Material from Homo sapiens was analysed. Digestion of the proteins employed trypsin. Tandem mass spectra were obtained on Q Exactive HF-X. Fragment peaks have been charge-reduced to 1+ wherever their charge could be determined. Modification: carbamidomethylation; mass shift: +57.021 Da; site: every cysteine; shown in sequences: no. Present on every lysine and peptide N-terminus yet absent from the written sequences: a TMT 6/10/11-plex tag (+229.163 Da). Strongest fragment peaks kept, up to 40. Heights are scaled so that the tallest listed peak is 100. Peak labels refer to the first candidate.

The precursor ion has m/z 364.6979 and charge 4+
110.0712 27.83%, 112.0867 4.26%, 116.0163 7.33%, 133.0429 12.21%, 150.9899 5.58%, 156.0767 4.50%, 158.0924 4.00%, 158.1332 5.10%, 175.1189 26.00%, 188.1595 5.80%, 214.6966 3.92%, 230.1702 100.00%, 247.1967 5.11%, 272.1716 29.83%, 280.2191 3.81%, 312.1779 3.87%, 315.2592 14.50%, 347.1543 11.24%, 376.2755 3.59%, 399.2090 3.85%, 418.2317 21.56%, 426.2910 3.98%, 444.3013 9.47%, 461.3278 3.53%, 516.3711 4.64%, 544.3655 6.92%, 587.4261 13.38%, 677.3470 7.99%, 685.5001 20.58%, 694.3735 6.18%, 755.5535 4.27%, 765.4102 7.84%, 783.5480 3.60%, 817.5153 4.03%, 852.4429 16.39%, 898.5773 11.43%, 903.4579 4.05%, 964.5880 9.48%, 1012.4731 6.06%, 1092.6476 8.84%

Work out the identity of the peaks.
- y1, 175.1189
- y2, 272.1716
- y5, 694.3735
- y6, 765.4102
- y7, 852.4429
- y8, 1012.4731
- b2, 444.3013
- y1-NH3, 158.0924
- y5-NH3, 677.3470
- b2-H2O, 426.2910
- a1, 315.2592
- imm(H), 110.0712
- imm(R-NH3), 112.0867
- imm(C(cam)), 133.0429
- tag ion, 230.1702

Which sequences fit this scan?
ITCSAHREPR, secure

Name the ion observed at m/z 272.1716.
What appears at m/z 272.1716 is y2, namely the last 2 residues (PR), charge 1+.

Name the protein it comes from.
Scavenger receptor cysteine-rich type 1 protein M130 (CD163, Q86VB7), residues 470 to 479.